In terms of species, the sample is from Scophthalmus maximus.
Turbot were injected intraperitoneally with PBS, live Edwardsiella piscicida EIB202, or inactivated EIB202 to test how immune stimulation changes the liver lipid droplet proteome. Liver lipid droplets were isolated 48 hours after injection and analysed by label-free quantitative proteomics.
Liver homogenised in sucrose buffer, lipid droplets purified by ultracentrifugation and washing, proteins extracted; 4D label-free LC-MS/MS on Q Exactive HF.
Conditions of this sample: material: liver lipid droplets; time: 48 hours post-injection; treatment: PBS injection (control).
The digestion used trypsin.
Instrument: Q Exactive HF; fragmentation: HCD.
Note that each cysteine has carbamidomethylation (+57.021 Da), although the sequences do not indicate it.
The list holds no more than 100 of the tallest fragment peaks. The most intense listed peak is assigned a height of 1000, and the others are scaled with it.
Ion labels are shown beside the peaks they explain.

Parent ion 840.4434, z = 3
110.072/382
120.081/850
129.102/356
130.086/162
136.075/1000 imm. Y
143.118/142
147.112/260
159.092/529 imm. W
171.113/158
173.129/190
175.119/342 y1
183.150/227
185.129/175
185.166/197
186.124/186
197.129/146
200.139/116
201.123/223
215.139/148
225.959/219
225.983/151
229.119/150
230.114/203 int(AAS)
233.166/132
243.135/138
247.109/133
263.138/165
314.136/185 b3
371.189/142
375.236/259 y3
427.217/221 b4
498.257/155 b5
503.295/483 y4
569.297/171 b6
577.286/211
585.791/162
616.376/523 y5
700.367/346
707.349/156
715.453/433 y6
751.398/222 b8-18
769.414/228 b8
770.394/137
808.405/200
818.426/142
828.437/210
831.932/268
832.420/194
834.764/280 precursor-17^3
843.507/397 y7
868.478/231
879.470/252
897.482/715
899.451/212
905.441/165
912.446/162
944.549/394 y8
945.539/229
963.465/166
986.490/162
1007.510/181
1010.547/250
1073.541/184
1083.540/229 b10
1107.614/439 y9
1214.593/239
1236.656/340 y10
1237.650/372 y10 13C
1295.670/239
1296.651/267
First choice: SPEIAASLWQSLEYTQVLQTVR
Confidence: confident
Next best: -
Modified residues: none | Molecular formula: C113H179N29O36 | Mass error: +0.6 ppm | Matched intensity: 41% | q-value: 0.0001 | Order not fixed by the main ion series: S1-E3, S7-L8, W9-Q10, S11-L12, T20-V21